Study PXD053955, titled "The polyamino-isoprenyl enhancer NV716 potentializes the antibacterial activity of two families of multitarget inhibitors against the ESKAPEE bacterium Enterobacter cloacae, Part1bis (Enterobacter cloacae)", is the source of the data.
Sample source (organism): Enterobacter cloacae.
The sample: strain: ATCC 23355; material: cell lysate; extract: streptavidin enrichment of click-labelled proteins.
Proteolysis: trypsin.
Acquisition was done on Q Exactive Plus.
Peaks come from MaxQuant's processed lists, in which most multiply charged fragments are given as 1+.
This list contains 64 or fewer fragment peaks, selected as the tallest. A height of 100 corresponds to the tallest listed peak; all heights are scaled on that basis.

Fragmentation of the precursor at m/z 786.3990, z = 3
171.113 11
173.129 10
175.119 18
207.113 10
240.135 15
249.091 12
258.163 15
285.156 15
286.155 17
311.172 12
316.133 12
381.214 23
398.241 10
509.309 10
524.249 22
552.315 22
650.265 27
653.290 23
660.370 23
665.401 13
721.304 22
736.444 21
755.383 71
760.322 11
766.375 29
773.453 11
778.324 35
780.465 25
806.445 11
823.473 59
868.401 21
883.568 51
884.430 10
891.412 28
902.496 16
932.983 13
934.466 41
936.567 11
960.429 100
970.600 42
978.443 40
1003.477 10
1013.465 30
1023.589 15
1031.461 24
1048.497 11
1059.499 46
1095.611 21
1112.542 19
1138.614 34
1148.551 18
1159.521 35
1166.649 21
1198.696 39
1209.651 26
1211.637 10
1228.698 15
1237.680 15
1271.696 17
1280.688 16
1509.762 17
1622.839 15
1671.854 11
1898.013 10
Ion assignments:
- 171.113: int(GI)
- 249.091: b2
- 381.214: y3
- 552.315: y4
- 650.265: b6
- 665.401: y5
- 721.304: b7
- 736.444: y6
- 760.322: b8-H2O
- 778.324: b8
- 806.445: y7-NH3
- 823.473: y7
- 891.412: b9
- 902.496: y18-NH3++
- 960.429: b10-H2O
- 978.443: b10
- 1023.589: y9
- 1059.499: b11-H2O
- 1138.614: y10
- 1148.551: b12
- 1209.651: y11
- 1280.688: y12
Proposed peptide: TM[+15.9949]AC[+57.0215]GIAGLSVAADSLSAIK[+43.0058]YAK (prob. 90%)
PTMs: oxidation on M2, carbamidomethylation on C4 and carbamylation on K20 | Chemical formula: C100H169N27O34S2 | Calculated mass: 2356.1767 Da | Mass error: -0.6 ppm | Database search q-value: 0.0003 | Observed mass: 2356.175 Da | Order not shown by the fragments: T1-M2, A3-I6, S15-L16, Y21-K23